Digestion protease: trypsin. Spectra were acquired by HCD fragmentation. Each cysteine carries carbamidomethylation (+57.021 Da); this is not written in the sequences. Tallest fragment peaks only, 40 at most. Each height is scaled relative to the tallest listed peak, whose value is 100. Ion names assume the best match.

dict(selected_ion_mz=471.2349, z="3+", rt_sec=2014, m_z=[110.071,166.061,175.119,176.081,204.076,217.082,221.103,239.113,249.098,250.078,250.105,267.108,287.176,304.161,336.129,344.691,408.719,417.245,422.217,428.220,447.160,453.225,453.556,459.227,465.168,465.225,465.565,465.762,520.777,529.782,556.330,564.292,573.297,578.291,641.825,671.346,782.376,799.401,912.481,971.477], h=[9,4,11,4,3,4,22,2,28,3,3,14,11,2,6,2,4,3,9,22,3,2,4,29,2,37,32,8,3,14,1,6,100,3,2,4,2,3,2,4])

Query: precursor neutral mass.
M = (m/z − 1.00728) × 3 = 1410.683 Da.

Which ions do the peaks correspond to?
- 175.119: y1 +R
- 304.161: y2 +E
- 417.245: y3 +L
- 287.176: y4 2+ +R
- 344.691: y5 2+ +D
- 408.719: y6 2+ +Q
- 529.782: y8 2+ +EL
- 573.297: y9 2+ +S
- 641.825: y10 2+ +H
- 428.220: y10 3+
- 267.108: b2 +EH
- 671.346: y5-NH3
- 799.401: y6-NH3
- 912.481: y7-NH3
- 520.777: y8-H2O 2+
- 564.292: y9-H2O 2+
- 249.098: b2-H2O
- 336.129: b3-H2O
- 465.168: b4-H2O
- 239.113: a2
- 217.082: internal SE
- 110.071: imm. H

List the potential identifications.
EHSELQDRLER - very strong, 99%